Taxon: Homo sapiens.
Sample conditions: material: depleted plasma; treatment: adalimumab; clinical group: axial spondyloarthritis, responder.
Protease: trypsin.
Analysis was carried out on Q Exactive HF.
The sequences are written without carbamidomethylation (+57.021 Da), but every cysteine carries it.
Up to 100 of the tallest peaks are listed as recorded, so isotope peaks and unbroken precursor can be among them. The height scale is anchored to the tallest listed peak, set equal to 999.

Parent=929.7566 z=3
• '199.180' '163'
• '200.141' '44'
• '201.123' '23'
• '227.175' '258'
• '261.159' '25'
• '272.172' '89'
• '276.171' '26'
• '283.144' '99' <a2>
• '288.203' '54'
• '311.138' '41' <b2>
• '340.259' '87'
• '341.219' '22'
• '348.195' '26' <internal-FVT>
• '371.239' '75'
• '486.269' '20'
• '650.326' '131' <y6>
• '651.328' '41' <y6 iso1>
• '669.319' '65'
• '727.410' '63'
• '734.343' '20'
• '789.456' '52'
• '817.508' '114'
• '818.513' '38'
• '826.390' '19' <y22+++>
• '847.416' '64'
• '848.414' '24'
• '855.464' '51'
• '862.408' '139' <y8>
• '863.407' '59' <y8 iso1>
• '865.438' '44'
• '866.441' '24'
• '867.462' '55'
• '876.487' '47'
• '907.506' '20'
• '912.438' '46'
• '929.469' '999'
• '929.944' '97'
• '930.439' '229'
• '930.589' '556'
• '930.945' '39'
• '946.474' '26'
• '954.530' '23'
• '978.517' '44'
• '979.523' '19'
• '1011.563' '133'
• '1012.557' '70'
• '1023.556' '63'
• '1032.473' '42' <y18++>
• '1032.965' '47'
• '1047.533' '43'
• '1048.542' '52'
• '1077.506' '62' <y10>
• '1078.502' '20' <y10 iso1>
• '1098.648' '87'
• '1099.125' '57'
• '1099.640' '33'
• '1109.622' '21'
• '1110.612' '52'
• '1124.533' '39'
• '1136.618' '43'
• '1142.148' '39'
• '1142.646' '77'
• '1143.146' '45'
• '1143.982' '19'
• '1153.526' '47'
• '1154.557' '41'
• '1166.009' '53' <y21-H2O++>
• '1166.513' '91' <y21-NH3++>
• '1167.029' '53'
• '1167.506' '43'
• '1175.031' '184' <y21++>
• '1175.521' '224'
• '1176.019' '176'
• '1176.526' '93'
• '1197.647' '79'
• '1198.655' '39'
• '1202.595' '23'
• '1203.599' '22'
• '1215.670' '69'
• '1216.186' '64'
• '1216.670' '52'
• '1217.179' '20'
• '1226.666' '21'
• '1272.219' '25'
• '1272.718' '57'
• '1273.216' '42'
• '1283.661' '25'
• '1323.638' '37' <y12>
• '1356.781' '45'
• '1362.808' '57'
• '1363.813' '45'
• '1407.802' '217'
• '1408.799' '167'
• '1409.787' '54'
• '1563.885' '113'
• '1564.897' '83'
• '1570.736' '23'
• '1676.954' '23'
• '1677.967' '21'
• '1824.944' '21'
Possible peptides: {"YFKPGMPFDLMVFVTNPDGSPAYR and a calcium ion in place of two protons (+37.947 Da), position not fixed by the fragments": "tentative"}
Measured neutral mass: 2786.248 Da